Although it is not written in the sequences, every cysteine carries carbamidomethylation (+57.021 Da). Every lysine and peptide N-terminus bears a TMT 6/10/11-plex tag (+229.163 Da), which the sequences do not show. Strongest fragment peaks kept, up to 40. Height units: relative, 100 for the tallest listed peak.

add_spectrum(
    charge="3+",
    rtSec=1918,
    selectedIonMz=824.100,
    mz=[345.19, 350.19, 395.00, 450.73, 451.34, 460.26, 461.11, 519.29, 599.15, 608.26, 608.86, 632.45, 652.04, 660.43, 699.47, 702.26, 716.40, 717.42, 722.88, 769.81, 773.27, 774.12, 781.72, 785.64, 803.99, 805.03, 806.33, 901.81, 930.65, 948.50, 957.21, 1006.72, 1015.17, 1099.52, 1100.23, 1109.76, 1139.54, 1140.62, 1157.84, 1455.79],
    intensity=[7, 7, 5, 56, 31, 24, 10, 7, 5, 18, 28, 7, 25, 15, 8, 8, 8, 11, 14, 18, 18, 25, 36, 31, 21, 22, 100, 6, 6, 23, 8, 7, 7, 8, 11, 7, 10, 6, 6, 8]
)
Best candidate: DDSIISS[+79.9663]LDVTDIAPSRK
Est. probability: 50%
Other candidates: DDSIIS[+79.9663]SLDVTDIAPSRK (45%)
The fragments leave the site open.
Fragment ions under the best match: 716.40 y(4), 450.73 y(6) 2+, 608.86 y(9) 2+, 722.88 y(11) 2+, 806.33 y(12) 2+, 345.19 b(1), 460.26 b(2), 660.43 b(4), 773.27 b(5), 1455.79 b(11), 785.64 b(12) 2+, 699.47 y(4)-NH3, 957.21 y(16)-H3PO4 2+, 519.29 a(3), 632.45 a(4), 461.11 b(2) M+1

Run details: Sample source (organism): Homo sapiens. The peptides come from proteins digested with trypsin. Mass spectrometer: Orbitrap Fusion Lumos. Low-resolution MS/MS; allow 0.5 m/z on fragment masses.